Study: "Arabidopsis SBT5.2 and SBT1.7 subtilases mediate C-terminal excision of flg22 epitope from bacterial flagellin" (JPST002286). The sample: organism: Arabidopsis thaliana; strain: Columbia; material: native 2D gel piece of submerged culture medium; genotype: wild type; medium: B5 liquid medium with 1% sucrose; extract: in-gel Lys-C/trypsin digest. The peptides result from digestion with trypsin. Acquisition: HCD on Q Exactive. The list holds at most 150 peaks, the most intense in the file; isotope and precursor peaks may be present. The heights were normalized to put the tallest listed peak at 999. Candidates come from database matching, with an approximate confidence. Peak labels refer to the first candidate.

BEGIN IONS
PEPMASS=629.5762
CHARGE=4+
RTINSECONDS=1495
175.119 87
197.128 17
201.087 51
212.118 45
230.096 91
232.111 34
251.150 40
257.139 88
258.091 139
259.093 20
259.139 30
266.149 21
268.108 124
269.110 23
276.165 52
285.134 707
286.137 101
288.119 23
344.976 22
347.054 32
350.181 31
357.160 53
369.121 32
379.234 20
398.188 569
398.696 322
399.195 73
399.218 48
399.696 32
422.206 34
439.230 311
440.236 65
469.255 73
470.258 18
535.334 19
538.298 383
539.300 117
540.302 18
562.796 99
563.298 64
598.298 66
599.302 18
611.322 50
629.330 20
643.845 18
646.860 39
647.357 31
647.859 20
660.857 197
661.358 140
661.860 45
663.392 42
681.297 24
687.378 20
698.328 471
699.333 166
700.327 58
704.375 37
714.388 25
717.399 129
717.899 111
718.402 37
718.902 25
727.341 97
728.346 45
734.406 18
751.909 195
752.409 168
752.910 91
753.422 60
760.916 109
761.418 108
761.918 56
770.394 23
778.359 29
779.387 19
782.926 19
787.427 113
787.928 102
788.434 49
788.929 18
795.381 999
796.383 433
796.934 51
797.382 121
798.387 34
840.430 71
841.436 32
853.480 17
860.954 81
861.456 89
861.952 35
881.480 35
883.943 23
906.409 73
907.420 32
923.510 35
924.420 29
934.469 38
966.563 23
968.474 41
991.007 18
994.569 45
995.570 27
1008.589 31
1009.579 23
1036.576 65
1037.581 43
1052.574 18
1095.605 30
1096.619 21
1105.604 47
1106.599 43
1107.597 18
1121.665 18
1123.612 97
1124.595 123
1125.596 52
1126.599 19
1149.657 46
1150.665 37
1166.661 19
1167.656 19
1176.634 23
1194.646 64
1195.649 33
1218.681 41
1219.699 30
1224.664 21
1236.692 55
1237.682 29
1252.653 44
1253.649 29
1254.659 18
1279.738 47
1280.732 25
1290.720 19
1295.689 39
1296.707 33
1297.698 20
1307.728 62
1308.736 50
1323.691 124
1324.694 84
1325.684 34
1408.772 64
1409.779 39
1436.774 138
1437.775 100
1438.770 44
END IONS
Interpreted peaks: y1 175.12; y2 276.17; y3 439.23; y4 538.30; y5 698.33; y6 795.38; y7 924.42; b2 285.13; b4 469.26; b5 598.30; b6 727.34; b7 840.43; b8 968.47; b9^2 562.80; b10^2 611.32; b11^2 660.86; b12^2 717.40; b13^2 760.92; b15^2 860.95; y2-NH3 259.14; y3-NH3 422.21; y5-NH3 681.30; y6-NH3 778.36; y7-H2O 906.41; b13-H2O^2 751.91; b14-H2O^2 787.43; a2 257.14; internal-PV 197.13; internal-AE 201.09; internal-PC[+57.0215]-CO 230.10; internal-HL 251.15; internal-PC[+57.0215] 258.09; internal-EE 259.09; internal-SAE 288.12; internal-PC[+57.0215]V 357.16; b2+i 286.14; y3+i 440.24; b4+i 470.26; y4+i 539.30; y4+2i 540.30; b9^2+i 563.30; b5+i 599.30; b11^2+i 661.36; b11^2+2i 661.86; y5+i 699.33; b12^2+i 717.90; b12^2+2i 718.40; b12^2+3i 718.90; b6+i 728.35; b13-H2O^2+i 752.41; b13-H2O^2+2i 752.91; b13^2+i 761.42; b13^2+2i 761.92; b14-H2O^2+i 787.93; b14-H2O^2+2i 788.43; b14-H2O^2+3i 788.93; y6+i 796.38; y6+2i 797.38; y6+3i 798.39; b7+i 841.44; b15^2+i 861.46; b15^2+2i 861.95
Suggested sequence: FHLAEELQRPVLSAEPC[+57.0215]VYTR (99%)
Modified residues: carbamidomethylation on C17 | Precursor error: +2.7 ppm | Matched intensity: 63% | Precursor neutral mass: 2514.276 Da